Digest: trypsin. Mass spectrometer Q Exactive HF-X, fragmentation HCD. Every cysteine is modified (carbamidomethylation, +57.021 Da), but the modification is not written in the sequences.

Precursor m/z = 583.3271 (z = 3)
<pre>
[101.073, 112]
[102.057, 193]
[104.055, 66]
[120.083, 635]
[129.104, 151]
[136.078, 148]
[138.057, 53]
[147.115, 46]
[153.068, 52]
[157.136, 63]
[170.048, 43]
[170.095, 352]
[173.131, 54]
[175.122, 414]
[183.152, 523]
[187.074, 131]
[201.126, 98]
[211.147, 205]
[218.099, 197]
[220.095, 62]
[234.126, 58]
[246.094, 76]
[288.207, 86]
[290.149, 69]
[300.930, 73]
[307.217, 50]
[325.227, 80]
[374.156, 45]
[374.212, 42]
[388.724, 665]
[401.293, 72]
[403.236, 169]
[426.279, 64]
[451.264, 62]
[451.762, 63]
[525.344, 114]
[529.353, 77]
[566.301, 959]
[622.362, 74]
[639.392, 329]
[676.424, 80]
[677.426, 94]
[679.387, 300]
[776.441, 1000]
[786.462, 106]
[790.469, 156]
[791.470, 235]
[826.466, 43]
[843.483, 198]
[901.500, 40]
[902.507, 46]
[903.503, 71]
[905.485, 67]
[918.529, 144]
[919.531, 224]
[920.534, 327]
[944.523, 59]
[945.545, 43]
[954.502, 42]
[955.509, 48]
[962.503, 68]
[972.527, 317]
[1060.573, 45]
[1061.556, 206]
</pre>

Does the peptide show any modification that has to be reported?
None.

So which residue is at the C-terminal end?
That is arginine (R).

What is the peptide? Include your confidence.
KPVTVNFGEPIYIDR
Estimated confidence: near certain, 99%
Not ruled out: none

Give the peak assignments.
y1 175.122, y2 290.149, y3 403.236, y4 566.301, y5 679.387, y6 776.441, y6^2 388.724, y7 905.485, y8 962.503, b3 325.227, b4 426.279, b5 525.344, b6 639.392, b7 786.462, b8 843.483, b9 972.527, b3-H2O 307.217, b6-NH3 622.362, b9-NH3 955.509, internal VT-CO 173.131, internal PI-CO 183.152, internal GE 187.074, internal VT 201.126, internal PI 211.147, internal PIY 374.212, immonium E 102.057, immonium F 120.083, immonium Y 136.078
Likely also present: NMQNFQLLR (2+), giving b2 246.094, y2 288.207, b3 374.156, y3 401.293, y4 529.353, y5 676.424, y6 790.469, y7 918.529